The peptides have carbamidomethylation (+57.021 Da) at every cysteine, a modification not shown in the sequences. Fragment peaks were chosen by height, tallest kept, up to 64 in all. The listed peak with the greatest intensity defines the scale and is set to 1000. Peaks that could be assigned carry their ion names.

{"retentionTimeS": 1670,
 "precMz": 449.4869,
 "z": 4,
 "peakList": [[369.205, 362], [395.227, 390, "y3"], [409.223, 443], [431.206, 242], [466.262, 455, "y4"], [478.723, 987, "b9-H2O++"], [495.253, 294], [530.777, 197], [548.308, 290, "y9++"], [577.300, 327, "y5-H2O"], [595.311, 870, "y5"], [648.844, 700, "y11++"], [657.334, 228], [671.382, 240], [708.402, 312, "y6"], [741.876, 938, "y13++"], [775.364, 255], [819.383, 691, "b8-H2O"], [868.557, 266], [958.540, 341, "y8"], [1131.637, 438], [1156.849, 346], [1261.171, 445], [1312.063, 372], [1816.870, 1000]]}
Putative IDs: {"QLAGENSHHIIEATFK": "99%"}
Chemical formula: C79H123N23O25 | Calculated mass: 1793.9060 Da | Backbone bonds with an ion: 8 of 15 | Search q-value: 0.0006 | Measured neutral mass: 1793.918 Da

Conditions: The sample was obtained from Arabidopsis thaliana. Sample details: strain: Col-0; time: 2.5 weeks growth; medium: soil, 16 hour photoperiod. Proteolytic enzyme: trypsin. Measured on Q Exactive.